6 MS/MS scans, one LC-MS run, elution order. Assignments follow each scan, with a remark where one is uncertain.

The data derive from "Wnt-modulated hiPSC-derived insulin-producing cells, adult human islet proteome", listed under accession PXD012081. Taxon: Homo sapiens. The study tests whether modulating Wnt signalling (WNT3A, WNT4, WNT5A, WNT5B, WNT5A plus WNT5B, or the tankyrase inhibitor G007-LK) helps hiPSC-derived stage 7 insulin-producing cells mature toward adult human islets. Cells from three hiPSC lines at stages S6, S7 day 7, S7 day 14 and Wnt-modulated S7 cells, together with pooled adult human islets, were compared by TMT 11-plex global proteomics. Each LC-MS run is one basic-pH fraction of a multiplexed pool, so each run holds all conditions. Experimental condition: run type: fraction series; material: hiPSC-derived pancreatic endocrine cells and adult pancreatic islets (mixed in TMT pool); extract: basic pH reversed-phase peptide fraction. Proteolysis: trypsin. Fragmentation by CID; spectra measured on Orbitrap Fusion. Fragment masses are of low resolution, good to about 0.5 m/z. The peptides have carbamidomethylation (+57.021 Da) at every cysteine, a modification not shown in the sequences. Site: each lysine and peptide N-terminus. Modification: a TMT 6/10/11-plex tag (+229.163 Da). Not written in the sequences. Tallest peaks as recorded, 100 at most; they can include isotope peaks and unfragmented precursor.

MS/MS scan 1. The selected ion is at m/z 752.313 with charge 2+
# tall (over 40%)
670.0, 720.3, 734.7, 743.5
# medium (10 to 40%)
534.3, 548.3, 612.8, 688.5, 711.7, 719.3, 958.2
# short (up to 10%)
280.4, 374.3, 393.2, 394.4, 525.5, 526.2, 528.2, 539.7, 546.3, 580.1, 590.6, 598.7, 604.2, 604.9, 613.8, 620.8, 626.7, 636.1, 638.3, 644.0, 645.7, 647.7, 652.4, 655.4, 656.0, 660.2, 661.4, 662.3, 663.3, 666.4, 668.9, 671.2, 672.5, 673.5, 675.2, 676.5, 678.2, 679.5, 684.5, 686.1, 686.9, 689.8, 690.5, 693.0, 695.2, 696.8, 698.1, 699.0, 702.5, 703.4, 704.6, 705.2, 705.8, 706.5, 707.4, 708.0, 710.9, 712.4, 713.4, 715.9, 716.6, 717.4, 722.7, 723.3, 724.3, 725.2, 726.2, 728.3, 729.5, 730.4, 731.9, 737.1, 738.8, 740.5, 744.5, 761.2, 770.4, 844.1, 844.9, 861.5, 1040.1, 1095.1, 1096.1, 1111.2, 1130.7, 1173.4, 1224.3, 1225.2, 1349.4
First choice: YAGYCNHENM(+15.99)
Est. probability: 0.98
Labelled peaks: b1 at 393.2 | b7²⁺ at 548.3 | b8²⁺ at 612.8 | b9²⁺ at 670.0 | b4 at 684.5 | p-H2O²⁺ at 743.5 | b6 at 958.2 | b7 at 1095.1 | b7 M+1 at 1096.1 | b8 at 1224.3 | b8 M+1 at 1225.2

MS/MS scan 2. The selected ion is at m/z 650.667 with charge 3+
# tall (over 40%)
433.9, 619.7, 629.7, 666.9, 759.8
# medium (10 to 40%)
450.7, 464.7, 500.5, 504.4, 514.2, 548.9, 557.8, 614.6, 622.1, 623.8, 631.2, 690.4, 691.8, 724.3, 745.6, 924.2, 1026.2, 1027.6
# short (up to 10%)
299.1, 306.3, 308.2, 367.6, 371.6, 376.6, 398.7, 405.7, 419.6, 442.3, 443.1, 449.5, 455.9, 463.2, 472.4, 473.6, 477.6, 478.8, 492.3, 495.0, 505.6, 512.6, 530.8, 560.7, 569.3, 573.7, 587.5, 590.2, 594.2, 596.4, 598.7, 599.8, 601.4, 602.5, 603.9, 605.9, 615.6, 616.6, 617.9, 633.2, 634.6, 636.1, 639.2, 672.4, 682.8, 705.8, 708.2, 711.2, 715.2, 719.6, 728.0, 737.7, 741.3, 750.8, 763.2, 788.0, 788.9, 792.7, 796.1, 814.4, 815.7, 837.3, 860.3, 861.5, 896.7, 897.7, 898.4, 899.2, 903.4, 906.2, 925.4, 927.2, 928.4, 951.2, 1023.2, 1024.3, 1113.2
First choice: HYGPGWVSM(+15.99)AN(+0.98)AGK
Est. probability: 0.85
Alternatives: something unlisted (prob. 0.15)
Labelled peaks: b6²⁺ at 464.7 | y3 at 504.4 | b7²⁺ at 514.2 | b8²⁺ at 557.8 | y4 at 619.7 | b9-H2O²⁺ at 622.1 | b9²⁺ at 631.2 | y5 at 690.4 | b12²⁺ at 759.8 | b13²⁺ at 788.0 | y6 at 837.3

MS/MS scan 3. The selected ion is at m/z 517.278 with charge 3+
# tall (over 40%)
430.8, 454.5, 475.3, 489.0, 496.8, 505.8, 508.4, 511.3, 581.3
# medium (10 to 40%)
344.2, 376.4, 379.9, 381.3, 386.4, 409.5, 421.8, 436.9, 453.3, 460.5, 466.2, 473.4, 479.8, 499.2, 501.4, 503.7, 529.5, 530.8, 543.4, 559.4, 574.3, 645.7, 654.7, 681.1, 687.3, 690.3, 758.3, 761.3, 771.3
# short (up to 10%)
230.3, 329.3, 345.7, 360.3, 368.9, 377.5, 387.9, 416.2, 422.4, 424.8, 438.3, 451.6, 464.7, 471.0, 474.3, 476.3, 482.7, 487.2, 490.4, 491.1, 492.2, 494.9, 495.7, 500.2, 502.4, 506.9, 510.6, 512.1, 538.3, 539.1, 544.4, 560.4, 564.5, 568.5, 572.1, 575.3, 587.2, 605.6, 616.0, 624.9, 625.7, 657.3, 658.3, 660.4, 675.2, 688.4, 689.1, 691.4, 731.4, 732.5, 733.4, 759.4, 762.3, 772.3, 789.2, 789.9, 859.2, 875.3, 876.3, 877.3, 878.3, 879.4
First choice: AQ(+0.98)IFANTVDNAR
Est. probability: 0.95
Labelled peaks: y3 at 360.3 | y8²⁺ at 430.8 | y4 at 475.3 | y4 M+1 at 476.3 | b7²⁺ at 489.0 | p-H2O³⁺ at 511.3 | b8-H2O²⁺ at 529.5 | b3 at 543.4 | b3 M+1 at 544.4 | y5 at 574.3 | y5 M+1 at 575.3 | y6 at 675.2 | b4 at 690.3 | b4 M+1 at 691.4 | b5 at 761.3 | b5 M+1 at 762.3 | b6 at 875.3

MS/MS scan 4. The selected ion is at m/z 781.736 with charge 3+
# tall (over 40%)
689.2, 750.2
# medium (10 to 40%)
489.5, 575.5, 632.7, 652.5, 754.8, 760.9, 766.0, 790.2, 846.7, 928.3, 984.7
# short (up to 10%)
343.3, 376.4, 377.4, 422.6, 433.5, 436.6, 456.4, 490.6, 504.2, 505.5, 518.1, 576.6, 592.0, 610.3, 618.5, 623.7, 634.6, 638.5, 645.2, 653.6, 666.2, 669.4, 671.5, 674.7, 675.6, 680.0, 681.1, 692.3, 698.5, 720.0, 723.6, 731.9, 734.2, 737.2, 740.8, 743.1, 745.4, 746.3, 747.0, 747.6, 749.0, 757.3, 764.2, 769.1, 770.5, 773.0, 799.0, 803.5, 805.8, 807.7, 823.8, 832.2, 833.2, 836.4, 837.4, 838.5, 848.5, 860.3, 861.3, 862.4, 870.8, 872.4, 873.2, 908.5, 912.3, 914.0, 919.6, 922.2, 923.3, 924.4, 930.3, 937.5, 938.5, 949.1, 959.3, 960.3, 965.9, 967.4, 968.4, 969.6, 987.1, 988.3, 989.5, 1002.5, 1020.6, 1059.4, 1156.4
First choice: TECN(+0.98)HYNNIMALYLK
Est. probability: 0.45
Alternatives: TECNHYN(+0.98)NIMALYLK (prob. 0.35); TECNHYNN(+0.98)IMALYLK (prob. 0.10)
The site of the modification is ambiguous.
Labelled peaks (best match): y1 at 376.4 | y1 M+1 at 377.4 | y2 at 489.5 | y2 M+1 at 490.6 | b7²⁺ at 575.5 | b8²⁺ at 632.7 | y3 at 652.5 | y3 M+1 at 653.6 | b9²⁺ at 689.2 | b11²⁺ at 790.2 | y5 at 836.4 | b12²⁺ at 846.7 | b5 at 872.4 | b13²⁺ at 928.3 | y6 at 967.4 | y6 M+1 at 968.4 | b14²⁺ at 984.7

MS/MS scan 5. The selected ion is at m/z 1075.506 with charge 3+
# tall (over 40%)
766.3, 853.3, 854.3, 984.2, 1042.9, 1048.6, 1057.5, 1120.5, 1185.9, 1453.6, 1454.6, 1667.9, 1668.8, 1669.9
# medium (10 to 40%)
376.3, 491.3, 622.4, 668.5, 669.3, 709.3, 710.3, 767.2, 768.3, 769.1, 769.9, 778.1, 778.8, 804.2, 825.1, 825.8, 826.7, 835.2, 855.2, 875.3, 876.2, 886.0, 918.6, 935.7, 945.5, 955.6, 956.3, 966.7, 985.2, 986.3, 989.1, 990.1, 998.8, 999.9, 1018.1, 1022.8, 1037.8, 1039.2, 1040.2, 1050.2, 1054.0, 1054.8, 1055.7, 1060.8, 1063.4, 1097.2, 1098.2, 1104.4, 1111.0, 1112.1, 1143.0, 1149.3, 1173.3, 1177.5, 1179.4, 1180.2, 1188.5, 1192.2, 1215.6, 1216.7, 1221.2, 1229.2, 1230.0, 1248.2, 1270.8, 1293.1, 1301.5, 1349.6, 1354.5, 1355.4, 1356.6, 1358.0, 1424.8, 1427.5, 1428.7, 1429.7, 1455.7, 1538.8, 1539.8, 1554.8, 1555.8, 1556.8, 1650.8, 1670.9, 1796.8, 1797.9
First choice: GEDLCANDSYVTIQN(+0.98)SELMSGSMDK with an M+1 precursor
Est. probability: 0.60
Alternatives: GEDLCANDSYVTIQNSELMSGSMDK with an M+2 precursor (prob. 0.15); GEDLCANDSYVTIQ(+0.98)NSELMSGSMDK with an M+1 precursor (prob. 0.10)
The 1 Da shift has two readings: isotope or deamidation.
Labelled peaks (best match): y1 at 376.3 | y2 at 491.3 | y3 at 622.4 | y4 at 709.3 | y4 M+1 at 710.3 | y5 at 766.3 | y5 M+1 at 767.2 | b12-H2O²⁺ at 769.1 | b12²⁺ at 778.1 | y12²⁺ at 778.8 | b5 at 804.2 | y6 at 853.3 | y6 M+1 at 854.3 | b6 at 875.3 | y14²⁺ at 886.0 | y15²⁺ at 935.7 | y7 at 984.2 | y7 M+1 at 985.2 | b16²⁺ at 999.9 | y17²⁺ at 1060.8 | b8 at 1104.4 | b18²⁺ at 1120.5 | b19²⁺ at 1185.9 | b20²⁺ at 1230.0 | b22²⁺ at 1301.5 | b10 at 1354.5 | b10 M+1 at 1355.4 | b24²⁺ at 1424.8 | y11 at 1428.7 | y11 M+1 at 1429.7 | b11 at 1453.6 | b12 at 1554.8 | y12 at 1556.8 | b13 at 1667.9 | b13 M+1 at 1668.8

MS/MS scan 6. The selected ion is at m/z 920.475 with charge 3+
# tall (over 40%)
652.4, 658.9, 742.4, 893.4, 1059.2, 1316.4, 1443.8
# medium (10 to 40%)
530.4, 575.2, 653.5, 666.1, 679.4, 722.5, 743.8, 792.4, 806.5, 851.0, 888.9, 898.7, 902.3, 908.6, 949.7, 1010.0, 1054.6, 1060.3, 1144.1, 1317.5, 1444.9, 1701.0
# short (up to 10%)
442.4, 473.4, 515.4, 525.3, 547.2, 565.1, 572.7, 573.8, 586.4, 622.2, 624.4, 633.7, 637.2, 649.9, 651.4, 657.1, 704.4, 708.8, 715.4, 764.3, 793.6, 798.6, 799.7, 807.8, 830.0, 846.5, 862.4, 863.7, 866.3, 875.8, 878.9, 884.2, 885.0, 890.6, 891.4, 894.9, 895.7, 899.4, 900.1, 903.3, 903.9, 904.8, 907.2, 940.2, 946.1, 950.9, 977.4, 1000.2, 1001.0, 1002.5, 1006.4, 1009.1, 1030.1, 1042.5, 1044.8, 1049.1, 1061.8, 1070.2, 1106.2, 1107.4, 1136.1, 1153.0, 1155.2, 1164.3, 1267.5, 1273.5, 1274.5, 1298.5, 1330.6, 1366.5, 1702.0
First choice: IVPLPGPP(+15.99)GAEGLP(+15.99)GSP(+15.99)GFP(+15.99)GPQGDR
Est. probability: 0.60
Alternatives: something unlisted (prob. 0.40)
Labelled peaks: b2 at 442.4 | y10²⁺ at 530.4 | b4 at 652.4 | b4 M+1 at 653.5 | y13²⁺ at 658.9 | b12²⁺ at 666.1 | y14²⁺ at 715.4 | b13²⁺ at 722.5 | y7 at 742.4 | y15²⁺ at 743.8 | b6 at 806.5 | b16²⁺ at 851.0 | b17-H2O²⁺ at 898.7 | y20²⁺ at 977.4 | b19²⁺ at 1010.0 | y10-NH3 at 1042.5 | y22²⁺ at 1054.6 | y13 at 1316.4 | y13 M+1 at 1317.5 | b13 at 1443.8 | b13 M+1 at 1444.9 | b16 at 1701.0 | b16 M+1 at 1702.0